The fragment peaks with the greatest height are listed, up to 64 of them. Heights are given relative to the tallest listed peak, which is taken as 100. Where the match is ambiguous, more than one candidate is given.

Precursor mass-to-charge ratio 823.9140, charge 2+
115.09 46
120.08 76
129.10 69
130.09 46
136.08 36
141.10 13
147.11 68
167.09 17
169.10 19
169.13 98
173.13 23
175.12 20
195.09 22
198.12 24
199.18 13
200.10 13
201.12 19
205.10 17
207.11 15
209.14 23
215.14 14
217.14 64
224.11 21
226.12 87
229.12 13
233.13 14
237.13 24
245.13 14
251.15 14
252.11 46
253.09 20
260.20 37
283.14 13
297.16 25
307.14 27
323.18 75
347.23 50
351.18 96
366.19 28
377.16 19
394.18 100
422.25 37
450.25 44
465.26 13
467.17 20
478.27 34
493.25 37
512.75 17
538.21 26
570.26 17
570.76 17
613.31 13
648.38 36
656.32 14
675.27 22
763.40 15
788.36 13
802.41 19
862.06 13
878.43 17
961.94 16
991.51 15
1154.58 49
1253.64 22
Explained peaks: {"147.11": "y1", "260.20": "y2", "347.23": "y3", "478.27": "y4", "648.38": "y6", "763.40": "y7", "878.43": "y8", "991.51": "y9", "1154.58": "y10", "1253.64": "y11", "200.10": "b2", "394.18": "b4", "493.25": "b5", "656.32": "b6", "129.10": "y1-18", "130.09": "y1-17", "115.09": "a1", "366.19": "a4", "465.26": "a5", "252.11": "GGH internal", "351.18": "GGHV internal", "136.08": "imm. Y"}
Leading candidate: [Carbamyl]-VGGHVYIDDGLMSLK - probable, 90%
Modifications: carbamylation on the N-terminus; Chemical formula: C72H115N19O23S; Theoretical neutral mass: 1645.8134 Da; Precursor mass error: +0.0 ppm; Matched intensity: 44%; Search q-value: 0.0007; Neutral mass: 1645.813 Da

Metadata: The digestion used trypsin. Peptides were fragmented with HCD and the spectra were recorded on Q Exactive.